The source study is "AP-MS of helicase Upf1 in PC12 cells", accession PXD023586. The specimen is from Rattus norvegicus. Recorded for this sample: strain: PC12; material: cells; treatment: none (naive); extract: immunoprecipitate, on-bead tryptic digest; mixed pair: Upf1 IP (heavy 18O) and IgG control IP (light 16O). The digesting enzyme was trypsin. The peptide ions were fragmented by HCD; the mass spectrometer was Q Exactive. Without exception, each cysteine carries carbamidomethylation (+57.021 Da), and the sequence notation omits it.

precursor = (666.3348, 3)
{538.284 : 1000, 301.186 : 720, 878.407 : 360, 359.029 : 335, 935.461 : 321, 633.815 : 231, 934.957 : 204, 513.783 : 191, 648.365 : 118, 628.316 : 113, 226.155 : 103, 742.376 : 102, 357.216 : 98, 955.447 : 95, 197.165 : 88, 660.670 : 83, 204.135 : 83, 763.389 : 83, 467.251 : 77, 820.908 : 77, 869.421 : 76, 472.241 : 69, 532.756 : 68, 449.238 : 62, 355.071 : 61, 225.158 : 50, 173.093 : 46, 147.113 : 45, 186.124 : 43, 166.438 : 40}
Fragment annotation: y1 (147.113), y2-H2O (186.124), y2 (204.135), b2-NH3 (225.158), int(PK) (226.155), y3 (301.186), b3 (357.216), b4 (472.241), y11++ (628.316), p-NH3+++ (660.670), b7 (742.376), y14++ (763.389), y15++ (820.908), y16-H2O++ (869.421), y16++ (878.407), y17++ (934.957), y17++ iso1 (935.461)
Interpretation: KLN(+0.98)DAQAPKEEDNNKPGK (confidence 0.90)
PTMs: deamidation on N3
Chemical formula: C83H137N25O32
Bonds covered: 8 of 17
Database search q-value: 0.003
Source protein: Immunoglobulin G-binding protein A (spa, P38507)
Position in protein: 319-336
Protein's organism: Staphylococcus aureus
Order not fixed by the main ion series: A5-A7, P8-K15